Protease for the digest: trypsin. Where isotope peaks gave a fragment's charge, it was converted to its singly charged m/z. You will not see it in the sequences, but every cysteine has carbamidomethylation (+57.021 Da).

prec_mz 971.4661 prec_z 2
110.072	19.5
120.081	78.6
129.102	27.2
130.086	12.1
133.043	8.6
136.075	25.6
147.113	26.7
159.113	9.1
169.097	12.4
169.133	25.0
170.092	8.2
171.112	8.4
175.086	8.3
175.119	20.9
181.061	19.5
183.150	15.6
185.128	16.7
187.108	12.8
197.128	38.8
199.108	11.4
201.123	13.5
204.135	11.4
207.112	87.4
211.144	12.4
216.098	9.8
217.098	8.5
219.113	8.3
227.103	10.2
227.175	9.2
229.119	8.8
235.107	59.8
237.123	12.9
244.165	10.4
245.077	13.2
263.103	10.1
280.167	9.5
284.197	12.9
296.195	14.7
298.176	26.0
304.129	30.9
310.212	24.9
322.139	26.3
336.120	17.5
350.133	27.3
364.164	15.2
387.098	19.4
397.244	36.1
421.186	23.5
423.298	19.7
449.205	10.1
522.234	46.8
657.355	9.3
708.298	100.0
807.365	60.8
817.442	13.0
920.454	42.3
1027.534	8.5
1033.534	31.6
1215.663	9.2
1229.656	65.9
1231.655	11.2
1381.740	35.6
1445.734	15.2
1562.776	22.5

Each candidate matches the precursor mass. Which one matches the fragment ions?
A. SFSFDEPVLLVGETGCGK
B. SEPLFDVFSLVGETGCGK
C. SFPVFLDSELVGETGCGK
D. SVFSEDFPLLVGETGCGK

A. Compare the matched b and y ions: 12 for A, 8 for B, 9 for C and 10 for D.

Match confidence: 99%
Peak identities: 708.298 y7; 207.112 a2; 120.081 imm(F); 1229.656 y12; 807.365 y8; 235.107 b2; 522.234 y5; 920.454 y9; 197.128 int(PV); 1033.534 y10; 304.129 b3-H2O; 350.133 int(SFD); 129.102 y1-H2O; 147.113 y1; 322.139 b3; 169.133 int(PV-CO); 310.212 int(PVL); 421.186 y4; 423.298 int(PVLL); 364.164 y3; 245.077 int(DE); 187.108 y2-NH3; 130.086 y1-NH3; 204.135 y2; 199.108 int(EP-CO); 227.103 int(EP); 263.103 int(FD); 227.175 int(LL); 133.043 imm(C(cam)); 217.098 b2-H2O